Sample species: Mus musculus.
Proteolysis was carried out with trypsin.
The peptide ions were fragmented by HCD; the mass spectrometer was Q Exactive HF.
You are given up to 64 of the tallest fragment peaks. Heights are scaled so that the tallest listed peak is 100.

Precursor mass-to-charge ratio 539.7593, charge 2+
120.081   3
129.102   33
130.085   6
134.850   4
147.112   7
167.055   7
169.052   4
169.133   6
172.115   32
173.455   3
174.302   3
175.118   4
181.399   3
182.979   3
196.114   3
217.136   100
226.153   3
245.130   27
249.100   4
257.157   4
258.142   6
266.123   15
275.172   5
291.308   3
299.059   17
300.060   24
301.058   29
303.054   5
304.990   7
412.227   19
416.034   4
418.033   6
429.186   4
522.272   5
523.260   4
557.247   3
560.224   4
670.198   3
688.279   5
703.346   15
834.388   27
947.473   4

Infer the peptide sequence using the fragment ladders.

Precursor at m/z 539.7593 and 2+, hence neutral mass 1077.504 Da.

Series: y; read from: C-terminus; start: water plus a proton (19.018):
y1 147.112: +128.094 = K
y2 275.172: +128.060 = Q
y3 412.227: +137.055 = H
y5 703.346: +291.119 = a gap, perhaps Q + Y
y6 834.388: +131.042 = M
y7 947.473: +113.085 = L/I
Subtracting the last y ion from MH+: 131.04 = M

These steps get as far as MLM[291.119 Da]HQK, leaving the gaps open. L is written for L/I.

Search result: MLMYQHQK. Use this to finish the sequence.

YQ weighs 291.122, for the gap of 291.119.
Calculated mass 1077.510 Da; observed 1077.504 Da.

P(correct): 99%
Interpreted peaks: y1-H2O at 129.102, y1-NH3 at 130.085, y1 at 147.112, a2 at 217.136, b2 at 245.130, y2-H2O at 257.157, y2-NH3 at 258.142, int QH at 266.123, y2 at 275.172, y3 at 412.227, int YQH at 429.186, y4-H2O at 522.272, y4-NH3 at 523.260, int YQHQ at 557.247, int MYQH at 560.224, y5 at 703.346, y6 at 834.388, y7 at 947.473